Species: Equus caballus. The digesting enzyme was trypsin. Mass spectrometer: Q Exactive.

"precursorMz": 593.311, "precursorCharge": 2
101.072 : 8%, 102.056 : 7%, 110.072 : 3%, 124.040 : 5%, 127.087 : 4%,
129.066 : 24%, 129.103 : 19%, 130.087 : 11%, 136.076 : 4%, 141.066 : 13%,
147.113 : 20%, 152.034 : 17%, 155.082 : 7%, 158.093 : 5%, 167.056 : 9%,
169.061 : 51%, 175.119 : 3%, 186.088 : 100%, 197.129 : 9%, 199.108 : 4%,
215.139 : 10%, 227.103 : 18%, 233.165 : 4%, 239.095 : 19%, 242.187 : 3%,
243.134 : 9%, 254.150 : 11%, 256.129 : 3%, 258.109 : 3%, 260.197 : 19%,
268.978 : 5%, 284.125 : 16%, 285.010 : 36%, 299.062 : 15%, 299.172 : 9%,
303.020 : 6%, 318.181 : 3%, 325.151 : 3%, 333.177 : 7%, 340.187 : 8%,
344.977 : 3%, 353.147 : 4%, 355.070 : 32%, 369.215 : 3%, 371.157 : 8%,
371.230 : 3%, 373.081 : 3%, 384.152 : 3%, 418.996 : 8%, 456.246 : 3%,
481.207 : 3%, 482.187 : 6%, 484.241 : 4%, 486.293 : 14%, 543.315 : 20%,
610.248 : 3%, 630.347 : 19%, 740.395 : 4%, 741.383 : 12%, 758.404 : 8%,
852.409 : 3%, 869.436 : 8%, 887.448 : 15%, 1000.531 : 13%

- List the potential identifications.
  GQLEQSGPELK, probability 99%

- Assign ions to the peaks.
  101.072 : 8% Q immonium, 102.056 : 7% E immonium, 110.072 : 3% unassigned, 124.040 : 5% unassigned, 127.087 : 4% internal GP-CO,
129.066 : 24% unassigned, 129.103 : 19% y1-H2O, 130.087 : 11% y1-NH3, 136.076 : 4% unassigned, 141.066 : 13% unassigned,
147.113 : 20% y1, 152.034 : 17% unassigned, 155.082 : 7% internal GP, 158.093 : 5% a2, 167.056 : 9% unassigned,
169.061 : 51% b2-NH3, 175.119 : 3% unassigned, 186.088 : 100% b2, 197.129 : 9% unassigned, 199.108 : 4% internal PE-CO,
215.139 : 10% internal LE-CO, 227.103 : 18% internal PE, 233.165 : 4% unassigned, 239.095 : 19% unassigned, 242.187 : 3% y2-H2O,
243.134 : 9% internal LE, 254.150 : 11% unassigned, 256.129 : 3% unassigned, 258.109 : 3% internal EQ, 260.197 : 19% y2,
268.978 : 5% unassigned, 284.125 : 16% internal GPE, 285.010 : 36% unassigned, 299.062 : 15% unassigned, 299.172 : 9% b3,
303.020 : 6% unassigned, 318.181 : 3% unassigned, 325.151 : 3% unassigned, 333.177 : 7% unassigned, 340.187 : 8% internal PEL,
344.977 : 3% unassigned, 353.147 : 4% unassigned, 355.070 : 32% unassigned, 369.215 : 3% unassigned, 371.157 : 8% internal SGPE,
371.230 : 3% y3-H2O, 373.081 : 3% unassigned, 384.152 : 3% unassigned, 418.996 : 8% unassigned, 456.246 : 3% unassigned,
481.207 : 3% unassigned, 482.187 : 6% unassigned, 484.241 : 4% unassigned, 486.293 : 14% y4, 543.315 : 20% y5,
610.248 : 3% unassigned, 630.347 : 19% y6, 740.395 : 4% y7-H2O, 741.383 : 12% y7-NH3, 758.404 : 8% y7,
852.409 : 3% unassigned, 869.436 : 8% y8-H2O, 887.448 : 15% y8, 1000.531 : 13% y9

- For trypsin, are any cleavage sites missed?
  Count: 0.